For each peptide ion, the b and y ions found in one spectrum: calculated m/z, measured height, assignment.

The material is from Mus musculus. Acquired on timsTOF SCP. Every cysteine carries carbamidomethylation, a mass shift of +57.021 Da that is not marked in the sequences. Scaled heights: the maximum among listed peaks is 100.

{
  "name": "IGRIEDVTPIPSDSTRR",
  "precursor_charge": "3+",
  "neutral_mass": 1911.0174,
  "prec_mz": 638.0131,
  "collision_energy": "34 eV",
  "mz": [260.154, 317.667, 327.214, 342.687, 409.709, 442.745, 491.272, 514.778, 519.300, 569.341, 614.836, 634.327, 639.856, 672.349, 684.367, 721.359, 740.886, 783.436, 793.413, 818.411, 869.460, 871.463, 884.484, 981.536, 1028.548, 1094.620],
  "intensity": [62, 54, 33, 52, 100, 55, 41, 33, 51, 45, 37, 33, 8, 44, 58, 33, 38, 61, 33, 53, 26, 40, 65, 24, 40, 42],
  "annotation": ["y(4)++", "y(5)++", "b(3)", "b(6)++", "y(7)++", "b(8)++", "b(9)++", "y(9)++", "y(4)", "b(5)", "y(11)++", "y(5)", "b(12)++", "y(12)++", "b(6)", "y(6)", "b(14)++", "b(7)", "y(14)++", "y(7)", "b(16)++", "y(15)++", "b(8)", "b(9)", "y(9)", "b(10)"]
}

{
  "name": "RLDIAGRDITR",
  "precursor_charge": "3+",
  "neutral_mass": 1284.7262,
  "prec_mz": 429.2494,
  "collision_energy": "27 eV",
  "mz": [270.192, 385.219, 389.251, 391.735, 394.722, 449.249, 451.264, 498.303, 504.278, 505.791, 508.778, 556.315, 565.320, 569.341, 626.362, 897.490],
  "intensity": [16, 100, 32, 44, 16, 46, 79, 36, 40, 40, 34, 33, 19, 17, 15, 18],
  "annotation": ["b(2)", "b(3)", "y(3)", "b(7)++", "y(7)++", "b(8)++", "y(8)++", "b(4)", "y(4)", "b(9)++", "y(9)++", "b(10)++", "y(10)++", "b(5)", "b(6)", "b(8)"]
}

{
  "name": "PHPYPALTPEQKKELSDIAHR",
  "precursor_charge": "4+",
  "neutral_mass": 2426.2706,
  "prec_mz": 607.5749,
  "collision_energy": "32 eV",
  "mz": [235.119, 306.167, 312.178, 332.172, 349.683, 383.215, 388.708, 495.235, 496.299, 534.793, 592.288, 598.841, 611.326, 662.870, 663.325, 680.356, 698.358, 775.918, 776.409, 811.442, 826.442, 877.457, 882.984, 918.502, 940.485, 967.029, 1068.580, 1196.675],
  "intensity": [32, 26, 40, 28, 28, 37, 25, 27, 34, 23, 60, 29, 45, 50, 100, 28, 20, 38, 24, 21, 51, 16, 35, 22, 26, 41, 21, 12],
  "annotation": ["b(2)", "y(5)++", "y(2)", "b(3)", "y(6)++", "y(3)", "b(7)++", "b(4)", "y(4)", "y(9)++", "b(5)", "y(10)++", "y(5)", "y(11)++", "b(6)", "b(12)++", "y(6)", "y(13)++", "b(7)", "y(7)", "y(14)++", "b(8)", "y(15)++", "y(16)++", "y(8)", "y(17)++", "y(9)", "y(10)"]
}

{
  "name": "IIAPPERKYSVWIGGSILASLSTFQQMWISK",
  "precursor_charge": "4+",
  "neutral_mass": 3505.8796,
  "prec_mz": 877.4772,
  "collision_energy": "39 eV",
  "mz": [227.175, 234.145, 347.229, 395.265, 533.308, 534.271, 664.349, 720.904, 777.446, 777.462, 792.407, 834.467, 877.983, 920.466, 920.487, 934.525, 991.067, 1026.586, 1067.534, 1070.102, 1168.582, 1170.160, 1255.614, 1368.698, 1455.730],
  "intensity": [44, 50, 53, 56, 44, 35, 20, 52, 96, 52, 94, 34, 51, 20, 13, 100, 27, 52, 30, 31, 37, 86, 24, 32, 13],
  "annotation": ["b(2)", "y(2)", "y(3)", "b(4)", "y(4)", "y(8)++", "y(5)", "b(12)++", "b(13)++", "b(7)", "y(6)", "b(15)++", "b(16)++", "y(7)", "y(16)++", "b(17)++", "b(18)++", "b(19)++", "y(8)", "b(20)++", "y(9)", "b(22)++", "y(10)", "y(11)", "y(12)"]
}

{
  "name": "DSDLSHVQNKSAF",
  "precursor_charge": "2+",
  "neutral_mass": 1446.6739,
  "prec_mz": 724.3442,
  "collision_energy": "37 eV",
  "mz": [237.123, 318.093, 431.177, 452.250, 518.209, 566.293, 655.268, 694.352, 754.337, 793.420, 882.395, 930.479, 996.438, 1017.511, 1124.533],
  "intensity": [33, 69, 57, 30, 53, 47, 68, 30, 100, 66, 42, 12, 27, 41, 39],
  "annotation": ["y(2)", "b(3)", "b(4)", "y(4)", "b(5)", "y(5)", "b(6)", "y(6)", "b(7)", "y(7)", "b(8)", "y(8)", "b(9)", "y(9)", "b(10)"]
}

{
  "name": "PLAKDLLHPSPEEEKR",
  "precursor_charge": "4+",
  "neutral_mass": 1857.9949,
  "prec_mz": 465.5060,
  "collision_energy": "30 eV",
  "mz": [282.181, 303.214, 394.201, 410.276, 432.257, 437.717, 486.243, 493.295, 525.303, 536.811, 554.773, 561.299, 638.387, 690.342, 725.370, 751.471, 787.394, 789.418, 874.427, 888.530, 971.479, 1108.538, 1221.622],
  "intensity": [42, 48, 22, 61, 96, 74, 100, 31, 12, 67, 51, 51, 28, 94, 47, 22, 90, 40, 24, 20, 90, 24, 5],
  "annotation": ["b(3)", "y(2)", "y(6)++", "b(4)", "y(3)", "y(7)++", "y(8)++", "b(9)++", "b(5)", "b(10)++", "y(9)++", "y(4)", "b(6)", "y(5)", "y(12)++", "b(7)", "y(6)", "y(13)++", "y(7)", "b(8)", "y(8)", "y(9)", "y(10)"]
}

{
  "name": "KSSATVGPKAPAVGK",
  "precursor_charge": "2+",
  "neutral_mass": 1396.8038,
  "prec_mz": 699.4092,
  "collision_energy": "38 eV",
  "mz": [216.134, 303.203, 374.203, 374.240, 471.293, 475.251, 542.330, 574.320, 631.341, 670.425, 728.394, 767.477, 824.499, 856.489, 923.567, 927.526, 1024.579, 1024.615, 1095.616, 1194.684, 1269.716],
  "intensity": [99, 97, 100, 60, 57, 45, 45, 66, 58, 47, 40, 52, 53, 39, 83, 21, 27, 41, 34, 47, 31],
  "annotation": ["b(2)", "y(3)", "b(4)", "y(4)", "y(5)", "b(5)", "y(6)", "b(6)", "b(7)", "y(7)", "b(8)", "y(8)", "y(9)", "b(9)", "y(10)", "b(10)", "b(11)", "y(11)", "b(12)", "b(13)", "y(14)"]
}

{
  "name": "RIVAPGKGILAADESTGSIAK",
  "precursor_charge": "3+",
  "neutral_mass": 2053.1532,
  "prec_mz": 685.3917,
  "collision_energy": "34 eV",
  "mz": [218.150, 331.234, 361.737, 369.261, 390.248, 418.266, 440.298, 446.790, 475.287, 503.332, 537.351, 538.851, 574.369, 576.335, 594.372, 631.883, 663.367, 696.404, 722.467, 730.901, 739.920, 779.489, 790.444, 792.410, 862.471, 892.573, 907.437, 919.013, 954.531, 978.474, 1049.511, 1076.694, 1162.595, 1332.701],
  "intensity": [8, 25, 17, 58, 1, 20, 100, 36, 8, 54, 8, 32, 20, 11, 22, 24, 17, 3, 20, 8, 15, 18, 13, 10, 19, 5, 25, 11, 13, 15, 34, 11, 7, 9],
  "annotation": ["y(2)", "y(3)", "b(7)++", "b(3)", "b(8)++", "y(4)", "b(4)", "b(9)++", "y(5)", "b(10)++", "b(5)", "b(11)++", "b(12)++", "y(6)", "b(6)", "b(13)++", "y(7)", "b(14)++", "b(7)", "y(15)++", "b(15)++", "b(8)", "b(16)++", "y(8)", "b(18)++", "b(9)", "y(9)", "b(19)++", "b(20)++", "y(10)", "y(11)", "b(11)", "y(12)", "y(14)"]
}

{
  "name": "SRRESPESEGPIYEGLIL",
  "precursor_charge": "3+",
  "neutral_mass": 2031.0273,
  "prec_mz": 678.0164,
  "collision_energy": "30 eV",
  "mz": [245.186, 358.270, 529.284, 529.747, 558.257, 606.784, 616.316, 663.326, 744.857, 809.379, 837.890, 842.411, 894.432, 894.954, 950.974],
  "intensity": [55, 48, 42, 47, 47, 66, 37, 12, 49, 93, 97, 8, 100, 95, 60],
  "annotation": ["y(2)", "y(3)", "b(4)", "b(9)++", "b(10)++", "b(11)++", "b(5)", "b(12)++", "b(13)++", "b(14)++", "b(15)++", "b(7)", "b(16)++", "y(16)++", "b(17)++"]
}